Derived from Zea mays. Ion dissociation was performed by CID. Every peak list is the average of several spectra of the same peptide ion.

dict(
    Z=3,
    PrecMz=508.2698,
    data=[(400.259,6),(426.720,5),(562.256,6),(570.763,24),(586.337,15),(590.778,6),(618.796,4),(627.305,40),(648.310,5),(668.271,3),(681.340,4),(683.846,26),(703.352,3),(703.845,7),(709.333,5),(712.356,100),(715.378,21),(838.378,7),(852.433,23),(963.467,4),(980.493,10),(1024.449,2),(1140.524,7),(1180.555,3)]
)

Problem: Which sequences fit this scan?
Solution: VGLLC[+57.0215]QHEWRPK (99%)

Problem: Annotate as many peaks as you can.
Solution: y3 at 400.259, y4 at 586.337, y5 at 715.378, y6 at 852.433, y6++ at 426.720, y7 at 980.493, y8 at 1140.524, y8++ at 570.763, y9++ at 627.305, y10++ at 683.846, y11++ at 712.356, y7-NH3 at 963.467, y9-NH3++ at 618.796, y11-H2O++ at 703.352, y11-NH3++ at 703.845

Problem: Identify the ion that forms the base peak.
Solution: m/z 712.356 is labelled y11++, which refers to the last 11 residues (GLLCQHEWRPK), charge 2+.